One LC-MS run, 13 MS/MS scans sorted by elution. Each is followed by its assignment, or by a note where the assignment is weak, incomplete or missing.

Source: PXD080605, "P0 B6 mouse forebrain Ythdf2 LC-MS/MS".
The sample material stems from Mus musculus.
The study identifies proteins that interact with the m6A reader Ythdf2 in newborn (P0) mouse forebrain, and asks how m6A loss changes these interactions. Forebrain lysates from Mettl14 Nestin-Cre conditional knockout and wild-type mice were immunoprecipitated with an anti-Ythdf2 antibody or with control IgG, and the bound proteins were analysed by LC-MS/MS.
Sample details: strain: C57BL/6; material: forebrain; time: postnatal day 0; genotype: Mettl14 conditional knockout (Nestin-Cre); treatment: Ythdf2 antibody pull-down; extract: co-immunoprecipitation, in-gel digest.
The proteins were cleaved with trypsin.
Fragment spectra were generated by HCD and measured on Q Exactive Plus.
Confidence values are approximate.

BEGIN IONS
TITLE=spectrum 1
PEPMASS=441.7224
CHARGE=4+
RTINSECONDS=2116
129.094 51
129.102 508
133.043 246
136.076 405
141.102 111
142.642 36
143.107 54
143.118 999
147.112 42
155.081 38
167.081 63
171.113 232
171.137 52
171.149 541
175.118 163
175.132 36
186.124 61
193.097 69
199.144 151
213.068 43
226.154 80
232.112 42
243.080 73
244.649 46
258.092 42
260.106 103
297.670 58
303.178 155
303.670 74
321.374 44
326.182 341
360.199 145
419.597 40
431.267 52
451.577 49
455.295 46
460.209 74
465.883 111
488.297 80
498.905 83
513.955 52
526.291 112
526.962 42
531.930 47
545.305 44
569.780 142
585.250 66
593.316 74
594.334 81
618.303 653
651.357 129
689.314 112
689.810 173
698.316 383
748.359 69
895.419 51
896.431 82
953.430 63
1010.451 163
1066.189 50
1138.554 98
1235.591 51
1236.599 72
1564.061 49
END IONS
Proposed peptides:
- AVVVC[Carbamidomethyl]PKDEDYK[Carbamidomethyl]QR 70%
Annotation: 133.043 (imm. C(cam)), 136.076 (imm. Y), 143.118 (a2), 171.113 (b2), 171.149 (VV-28 internal), 175.118 (y1), 199.144 (VV internal), 226.154 (PK internal), 232.112 (VC[Carbamidomethyl]-28 internal), 244.649 (y3^2), 258.092 (C[Carbamidomethyl]P internal), 260.106 (VC[Carbamidomethyl] internal), 303.178 (y2), 326.182 (y4^2), 465.883 (y10^3), 488.297 (y3), 498.905 (y11^3), 531.930 (y12^3), 569.780 (y8^2), 585.250 (PKDED internal), 618.303 (y9^2), 651.357 (y4), 689.314 (y10-18^2), 689.810 (y10-17^2), 698.316 (y10^2), 895.419 (y6), 1010.451 (y7), 1138.554 (y8), 1235.591 (y9), 1236.599 (y9 isotope)

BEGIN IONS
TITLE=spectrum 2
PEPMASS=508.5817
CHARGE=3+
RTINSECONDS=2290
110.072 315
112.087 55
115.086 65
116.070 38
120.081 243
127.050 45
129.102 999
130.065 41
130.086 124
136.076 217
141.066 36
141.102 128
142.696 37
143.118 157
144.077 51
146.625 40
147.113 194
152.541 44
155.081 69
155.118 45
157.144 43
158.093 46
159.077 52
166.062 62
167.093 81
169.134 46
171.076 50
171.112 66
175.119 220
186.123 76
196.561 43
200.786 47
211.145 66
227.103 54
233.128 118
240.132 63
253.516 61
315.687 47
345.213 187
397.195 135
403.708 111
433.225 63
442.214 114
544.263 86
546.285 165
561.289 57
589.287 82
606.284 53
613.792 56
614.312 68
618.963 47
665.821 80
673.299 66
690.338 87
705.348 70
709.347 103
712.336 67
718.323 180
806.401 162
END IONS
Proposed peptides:
- [Carbamidomethyl]-GGNRFEPYSNPTK 65%
Annotation: 112.087 (imm. R-17), 116.070 (y2-17^2), 120.081 (imm. F), 129.102 (y1-18), 130.086 (y1-17), 136.076 (imm. Y), 144.077 (a2), 147.113 (y1), 345.213 (y3), 403.708 (y7^2), 442.214 (b4), 546.285 (y5), 561.289 (a5), 589.287 (b5), 705.348 (y12^2), 709.347 (y6), 718.323 (b6), 806.401 (y7)

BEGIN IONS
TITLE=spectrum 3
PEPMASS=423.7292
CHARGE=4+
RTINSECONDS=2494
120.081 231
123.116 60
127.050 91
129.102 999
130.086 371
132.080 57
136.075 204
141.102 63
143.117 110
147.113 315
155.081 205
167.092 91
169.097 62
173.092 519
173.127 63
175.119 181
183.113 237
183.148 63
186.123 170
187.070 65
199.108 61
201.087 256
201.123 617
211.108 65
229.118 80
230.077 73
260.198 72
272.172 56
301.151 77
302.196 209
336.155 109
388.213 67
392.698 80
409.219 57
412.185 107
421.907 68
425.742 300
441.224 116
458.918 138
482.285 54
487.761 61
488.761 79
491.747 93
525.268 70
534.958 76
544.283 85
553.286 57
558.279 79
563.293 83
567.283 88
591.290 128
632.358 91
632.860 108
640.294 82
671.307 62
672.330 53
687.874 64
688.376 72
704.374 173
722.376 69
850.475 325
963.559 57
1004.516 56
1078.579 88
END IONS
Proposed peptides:
- AEVEGKDLPEH[Carbamidomethyl]AVLK 40%
- AEVEGKDLPE[Carbamidomethyl]HAVLK 30%
Positional isomers that this scan does not fully resolve.
Annotation (top candidate): 129.102 (y1-18), 130.086 (y1-17), 147.113 (y1), 173.092 (a2), 201.087 (b2), 260.198 (y2), 301.151 (GKD internal), 421.907 (y11^3), 425.742 (y7^2), 482.285 (y8^2), 591.290 (PEH[Carbamidomethyl]AV internal), 632.358 (y11^2), 632.860 (y11^2 isotope), 687.874 (y12-18^2), 688.376 (y12-18^2 isotope), 704.374 (PEH[Carbamidomethyl]AVL internal), 850.475 (y7), 963.559 (y8), 1078.579 (y9)

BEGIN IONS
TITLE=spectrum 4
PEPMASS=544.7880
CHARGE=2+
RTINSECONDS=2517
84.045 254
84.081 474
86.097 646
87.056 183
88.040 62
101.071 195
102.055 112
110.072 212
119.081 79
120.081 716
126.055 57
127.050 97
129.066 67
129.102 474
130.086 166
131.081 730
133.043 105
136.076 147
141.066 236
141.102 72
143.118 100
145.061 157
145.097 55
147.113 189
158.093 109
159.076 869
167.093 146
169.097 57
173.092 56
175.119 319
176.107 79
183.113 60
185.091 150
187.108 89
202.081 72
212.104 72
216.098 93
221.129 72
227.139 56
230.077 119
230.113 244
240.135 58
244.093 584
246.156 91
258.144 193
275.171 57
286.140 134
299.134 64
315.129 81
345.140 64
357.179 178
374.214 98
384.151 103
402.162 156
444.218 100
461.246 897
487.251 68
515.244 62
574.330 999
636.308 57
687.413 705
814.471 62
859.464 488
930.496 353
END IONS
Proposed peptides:
- SAAD[Carbamidomethyl]LISQAR 90%
Cleavages seen: 8 of 9
Annotation: 84.045 (imm. Q-17), 86.097 (imm. L/I), 101.071 (imm. Q), 131.081 (a2), 141.066 (b2-18), 158.093 (y1-17), 159.076 (b2), 175.119 (y1), 212.104 (b3-18), 216.098 (SQ internal), 230.113 (b3), 244.093 (AD[Carbamidomethyl] internal), 246.156 (y2), 258.144 (D[Carbamidomethyl]L-28 internal), 286.140 (D[Carbamidomethyl]L internal), 315.129 (AAD[Carbamidomethyl] internal), 357.179 (AD[Carbamidomethyl]L internal), 374.214 (y3), 384.151 (b4-18), 402.162 (b4), 444.218 (y4-17), 461.246 (y4), 487.251 (a5), 515.244 (b5), 574.330 (y5), 687.413 (y6), 859.464 (y7), 930.496 (y8)

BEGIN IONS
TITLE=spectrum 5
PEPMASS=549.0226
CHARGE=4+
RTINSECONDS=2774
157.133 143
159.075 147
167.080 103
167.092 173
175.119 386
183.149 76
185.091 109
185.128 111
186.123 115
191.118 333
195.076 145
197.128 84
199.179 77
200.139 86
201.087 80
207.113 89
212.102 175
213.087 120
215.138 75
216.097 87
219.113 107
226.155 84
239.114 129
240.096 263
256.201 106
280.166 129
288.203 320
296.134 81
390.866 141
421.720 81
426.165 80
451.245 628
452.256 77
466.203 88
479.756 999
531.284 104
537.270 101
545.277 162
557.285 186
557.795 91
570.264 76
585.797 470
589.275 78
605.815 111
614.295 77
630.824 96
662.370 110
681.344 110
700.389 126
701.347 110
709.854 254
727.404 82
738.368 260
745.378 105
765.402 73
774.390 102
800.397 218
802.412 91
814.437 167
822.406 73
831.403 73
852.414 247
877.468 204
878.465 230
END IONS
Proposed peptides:
- QQEGFKGTFPDARE[Carbamidomethyl]QEIR 15%
- QQEGFKGTFPDAREQE[Carbamidomethyl]IR 10%
- QQEGFKGTFPD[Carbamidomethyl]AREQEIR 10%
Positional isomers that this scan does not fully resolve.
Annotation (top candidate): 175.119 (y1), 239.114 (b2-18), 240.096 (b2-17), 288.203 (y2), 390.866 (y9^3), 426.165 (b4-17), 479.756 (y7^2), 537.270 (y8^2), 585.797 (y9^2), 701.347 (y11-17^2), 709.854 (y11^2), 738.368 (y12^2), 802.412 (y13^2)

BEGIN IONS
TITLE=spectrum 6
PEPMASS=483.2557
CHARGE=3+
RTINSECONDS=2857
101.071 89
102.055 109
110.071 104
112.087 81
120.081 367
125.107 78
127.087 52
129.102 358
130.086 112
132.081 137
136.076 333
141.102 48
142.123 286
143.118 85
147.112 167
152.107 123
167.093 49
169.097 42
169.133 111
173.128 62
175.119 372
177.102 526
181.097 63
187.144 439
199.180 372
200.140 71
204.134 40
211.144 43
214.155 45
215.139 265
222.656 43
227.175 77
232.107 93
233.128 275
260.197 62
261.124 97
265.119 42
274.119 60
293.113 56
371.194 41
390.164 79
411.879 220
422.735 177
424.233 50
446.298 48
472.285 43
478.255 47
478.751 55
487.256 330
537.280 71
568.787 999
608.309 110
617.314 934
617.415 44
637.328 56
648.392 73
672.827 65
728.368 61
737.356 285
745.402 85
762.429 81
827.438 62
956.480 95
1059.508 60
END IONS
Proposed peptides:
- LTPYEVDE[Carbamidomethyl]LRR 45%
- LTPYEVD[Carbamidomethyl]ELRR 30%
Positional isomers that this scan does not fully resolve.
Annotation (top candidate): 102.055 (imm. E), 112.087 (imm. R-17), 136.076 (imm. Y), 175.119 (y1), 187.144 (a2), 215.139 (b2), 222.656 (y3^2), 233.128 (PY-28 internal), 261.124 (PY internal), 265.119 (YE-28 internal), 293.113 (YE internal), 390.164 (PYE internal), 411.879 (y9^3), 422.735 (y6^2), 478.255 (y7-18^2), 487.256 (y7^2), 568.787 (y8^2), 608.309 (y9-18^2), 617.314 (y9^2), 637.328 (b10^2), 728.368 (y5-17), 745.402 (y5), 827.438 (y6-17), 956.480 (y7-17)

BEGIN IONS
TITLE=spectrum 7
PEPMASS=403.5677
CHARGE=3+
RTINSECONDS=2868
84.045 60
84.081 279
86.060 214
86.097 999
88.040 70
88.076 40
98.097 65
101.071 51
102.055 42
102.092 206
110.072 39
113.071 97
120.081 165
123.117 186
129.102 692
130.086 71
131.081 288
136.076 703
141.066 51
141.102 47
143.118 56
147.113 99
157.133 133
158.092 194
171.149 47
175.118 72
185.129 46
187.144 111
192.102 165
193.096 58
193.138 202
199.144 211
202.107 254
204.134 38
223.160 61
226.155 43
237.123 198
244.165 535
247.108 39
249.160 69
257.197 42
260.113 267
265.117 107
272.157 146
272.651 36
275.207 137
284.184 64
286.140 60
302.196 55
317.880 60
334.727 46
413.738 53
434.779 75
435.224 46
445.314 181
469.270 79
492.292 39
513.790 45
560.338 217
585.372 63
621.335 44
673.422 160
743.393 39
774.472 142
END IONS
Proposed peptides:
- [Carbamidomethyl]-TIYTIDGLKK 65%
Annotation: 84.081 (imm. K-17), 86.097 (imm. L/I), 88.040 (imm. D), 129.102 (y1-18), 130.086 (y1-17), 131.081 (a1), 136.076 (imm. Y), 147.113 (y1), 223.160 (y4^2), 237.123 (YT-28 internal), 244.165 (a2), 247.108 (YT-18 internal), 257.197 (y2-18), 265.117 (YT internal), 275.207 (y2), 286.140 (IDG internal), 435.224 (b3), 445.314 (y4), 469.270 (y8^2), 560.338 (y5), 673.422 (y6), 774.472 (y7)

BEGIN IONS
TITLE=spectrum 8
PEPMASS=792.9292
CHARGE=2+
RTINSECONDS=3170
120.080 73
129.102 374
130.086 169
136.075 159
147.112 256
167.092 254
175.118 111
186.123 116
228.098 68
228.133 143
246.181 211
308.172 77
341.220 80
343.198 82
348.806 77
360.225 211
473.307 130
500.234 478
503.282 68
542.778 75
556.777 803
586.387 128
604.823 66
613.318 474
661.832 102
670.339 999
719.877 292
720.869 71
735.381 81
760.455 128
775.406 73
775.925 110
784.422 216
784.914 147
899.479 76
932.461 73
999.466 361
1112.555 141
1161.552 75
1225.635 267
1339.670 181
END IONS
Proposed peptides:
- H[Carbamidomethyl]LREYQDLLNVK 35%
- [Carbamidomethyl]-HLREYQDLLNVK 30%
Positional isomers that this scan does not fully resolve.
Annotation (top candidate): 129.102 (y1-18), 130.086 (y1-17), 136.075 (imm. Y), 147.112 (y1), 167.092 (a1), 228.133 (LN internal), 246.181 (y2), 308.172 (b2), 341.220 (LLN internal), 343.198 (y3-17), 360.225 (y3), 473.307 (y4), 500.234 (b7^2), 556.777 (b8^2), 586.387 (y5), 613.318 (b9^2), 661.832 (b10-17^2), 670.339 (b10^2), 719.877 (b11^2), 784.422 (precursor-17^2), 999.466 (b7), 1112.555 (b8), 1225.635 (b9), 1339.670 (b10)

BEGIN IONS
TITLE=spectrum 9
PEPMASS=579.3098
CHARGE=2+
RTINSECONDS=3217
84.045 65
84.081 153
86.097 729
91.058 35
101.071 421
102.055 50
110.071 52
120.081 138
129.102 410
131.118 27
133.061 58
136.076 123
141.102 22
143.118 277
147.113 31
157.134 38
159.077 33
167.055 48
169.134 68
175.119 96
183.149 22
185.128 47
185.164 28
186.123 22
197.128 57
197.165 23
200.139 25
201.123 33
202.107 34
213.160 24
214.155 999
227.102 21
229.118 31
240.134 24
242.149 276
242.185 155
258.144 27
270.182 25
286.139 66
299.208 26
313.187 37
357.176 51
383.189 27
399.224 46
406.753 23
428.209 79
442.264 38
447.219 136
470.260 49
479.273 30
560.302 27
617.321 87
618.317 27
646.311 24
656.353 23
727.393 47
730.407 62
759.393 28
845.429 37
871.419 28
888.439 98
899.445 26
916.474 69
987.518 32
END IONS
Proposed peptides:
- [Carbamidomethyl]-IVELEVENR 50%
Annotation: 84.045 (imm. E-18), 86.097 (imm. L/I), 102.055 (imm. E), 143.118 (a1), 175.119 (y1), 242.185 (a2), 270.182 (b2), 399.224 (b3), 646.311 (y5), 759.393 (y6), 871.419 (y7-17), 888.439 (y7), 987.518 (y8)

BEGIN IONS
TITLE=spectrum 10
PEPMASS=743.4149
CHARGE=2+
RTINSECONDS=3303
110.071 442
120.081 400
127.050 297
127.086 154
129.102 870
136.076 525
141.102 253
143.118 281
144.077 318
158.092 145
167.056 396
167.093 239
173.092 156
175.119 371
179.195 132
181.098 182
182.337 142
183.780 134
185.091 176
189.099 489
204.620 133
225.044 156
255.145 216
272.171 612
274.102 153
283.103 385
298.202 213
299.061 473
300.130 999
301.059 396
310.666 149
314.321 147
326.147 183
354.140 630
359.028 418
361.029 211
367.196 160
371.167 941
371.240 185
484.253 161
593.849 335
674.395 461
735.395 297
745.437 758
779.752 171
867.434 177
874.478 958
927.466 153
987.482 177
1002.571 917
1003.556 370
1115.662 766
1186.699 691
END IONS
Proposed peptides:
- [Carbamidomethyl]-NQALKEAGVFVPR 70%
Annotation: 120.081 (imm. F), 144.077 (a1), 158.092 (y1-17), 175.119 (y1), 255.145 (y2-17), 272.171 (y2), 283.103 (b2-17), 300.130 (b2), 354.140 (b3-17), 371.167 (b3), 371.240 (y3), 484.253 (b4), 593.849 (y11^2), 674.395 (y6), 745.437 (y7), 874.478 (y8), 1002.571 (y9), 1115.662 (y10), 1186.699 (y11)

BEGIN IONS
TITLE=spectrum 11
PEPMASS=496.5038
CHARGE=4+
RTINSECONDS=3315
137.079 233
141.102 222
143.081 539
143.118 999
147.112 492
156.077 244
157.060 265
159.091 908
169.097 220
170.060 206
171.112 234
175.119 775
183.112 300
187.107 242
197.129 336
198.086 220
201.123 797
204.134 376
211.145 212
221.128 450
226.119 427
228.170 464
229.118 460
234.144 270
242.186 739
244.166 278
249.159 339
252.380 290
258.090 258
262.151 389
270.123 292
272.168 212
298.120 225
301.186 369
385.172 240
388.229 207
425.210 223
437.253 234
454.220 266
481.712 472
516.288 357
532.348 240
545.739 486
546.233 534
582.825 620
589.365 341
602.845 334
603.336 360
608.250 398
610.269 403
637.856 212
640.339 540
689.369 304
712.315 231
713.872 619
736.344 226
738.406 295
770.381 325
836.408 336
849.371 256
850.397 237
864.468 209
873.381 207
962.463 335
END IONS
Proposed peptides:
- AAVEWFDGKDFQGSK[Carbamidomethyl]LK 25%
- AAVEWFDGKD[Carbamidomethyl]FQGSKLK 5%
Positional isomers that this scan does not fully resolve.
Annotation (top candidate): 143.081 (b2), 147.112 (y1), 159.091 (imm. W), 197.129 (y5^3), 242.186 (y2-18), 532.348 (y4), 582.825 (y10^2), 589.365 (y5), 640.339 (y11^2), 713.872 (y12^2)

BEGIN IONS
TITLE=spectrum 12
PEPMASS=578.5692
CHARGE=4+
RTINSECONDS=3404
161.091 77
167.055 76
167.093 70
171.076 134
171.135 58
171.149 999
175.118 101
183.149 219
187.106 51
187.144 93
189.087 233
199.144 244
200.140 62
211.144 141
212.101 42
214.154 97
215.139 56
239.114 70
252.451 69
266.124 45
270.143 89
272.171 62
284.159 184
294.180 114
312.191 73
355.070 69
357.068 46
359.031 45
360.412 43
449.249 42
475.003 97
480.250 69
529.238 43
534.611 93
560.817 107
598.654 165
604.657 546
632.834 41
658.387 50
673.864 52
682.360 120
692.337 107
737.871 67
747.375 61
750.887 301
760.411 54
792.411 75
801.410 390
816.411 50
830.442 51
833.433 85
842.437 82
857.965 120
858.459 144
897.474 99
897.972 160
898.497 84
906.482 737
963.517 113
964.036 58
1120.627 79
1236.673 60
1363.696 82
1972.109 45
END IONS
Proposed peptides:
- VVSTLPITHQDWLRGKE[Carbamidomethyl]FK 70%
Annotation: 161.091 (ST-28 internal), 171.076 (ST-18 internal), 171.149 (a2), 183.149 (LP-28 internal), 187.106 (VS internal), 187.144 (TL-28 internal), 189.087 (ST internal), 199.144 (b2), 211.144 (LP internal), 215.139 (TL internal), 239.114 (TH internal), 266.124 (HQ internal), 294.180 (y2), 312.191 (y7^3), 449.249 (PITH internal), 480.250 (y3), 534.611 (y12^3), 560.817 (y8^2), 604.657 (y14^3), 682.360 (y10^2), 692.337 (PITHQD internal), 750.887 (y11^2), 792.411 (y12-18^2), 801.410 (y12^2), 857.965 (y13^2), 858.459 (y13^2 isotope), 897.474 (y14-18^2), 897.972 (y14-17^2), 906.482 (y14^2), 1120.627 (y8), 1363.696 (y10)

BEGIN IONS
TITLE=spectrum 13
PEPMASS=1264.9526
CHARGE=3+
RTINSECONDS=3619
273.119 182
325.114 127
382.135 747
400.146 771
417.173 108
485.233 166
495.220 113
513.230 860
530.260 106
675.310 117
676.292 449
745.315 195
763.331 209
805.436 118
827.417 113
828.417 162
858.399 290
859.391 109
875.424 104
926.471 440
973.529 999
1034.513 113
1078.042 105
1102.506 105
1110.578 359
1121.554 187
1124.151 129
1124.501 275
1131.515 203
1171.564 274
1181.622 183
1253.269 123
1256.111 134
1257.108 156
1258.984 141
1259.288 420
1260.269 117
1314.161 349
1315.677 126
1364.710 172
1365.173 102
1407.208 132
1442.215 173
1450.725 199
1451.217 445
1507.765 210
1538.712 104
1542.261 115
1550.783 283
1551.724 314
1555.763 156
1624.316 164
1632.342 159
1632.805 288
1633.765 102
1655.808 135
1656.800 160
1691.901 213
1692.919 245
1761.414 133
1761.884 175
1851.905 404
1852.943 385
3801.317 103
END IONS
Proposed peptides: none found